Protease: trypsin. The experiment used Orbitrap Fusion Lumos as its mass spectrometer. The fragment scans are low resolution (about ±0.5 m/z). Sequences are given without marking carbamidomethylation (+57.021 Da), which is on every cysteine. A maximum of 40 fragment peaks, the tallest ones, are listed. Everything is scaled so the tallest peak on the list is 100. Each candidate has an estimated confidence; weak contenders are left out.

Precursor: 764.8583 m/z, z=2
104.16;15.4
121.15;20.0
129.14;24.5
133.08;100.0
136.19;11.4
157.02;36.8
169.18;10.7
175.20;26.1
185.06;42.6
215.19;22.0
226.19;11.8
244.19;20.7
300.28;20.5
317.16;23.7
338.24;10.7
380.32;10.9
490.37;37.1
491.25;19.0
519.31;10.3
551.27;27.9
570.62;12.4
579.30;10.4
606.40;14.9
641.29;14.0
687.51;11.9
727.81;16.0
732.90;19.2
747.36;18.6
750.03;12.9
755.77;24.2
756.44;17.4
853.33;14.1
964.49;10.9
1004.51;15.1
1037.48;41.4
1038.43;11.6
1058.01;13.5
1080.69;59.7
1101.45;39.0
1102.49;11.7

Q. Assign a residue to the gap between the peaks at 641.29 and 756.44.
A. Difference 115.15, in line with aspartate (D) (residue mass 115.03).

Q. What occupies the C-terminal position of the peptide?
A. Arginine, symbol R.

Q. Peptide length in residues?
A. 13 residues.

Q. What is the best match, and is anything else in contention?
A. ALDQPTM(+15.99)DGFVYR
Estimated probability: 99%

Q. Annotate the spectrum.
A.
136.19	imm(Y)
157.02	a(2) or y(1)-H2O
175.20	y(1)
185.06	b(2)
300.28	b(3)
338.24	y(2)
551.27	y(9)²⁺
641.29	y(5)
755.77	precursor-H2O²⁺
756.44	y(6)
1004.51	y(8)
1101.45	y(9)
1102.49	y(9) isotope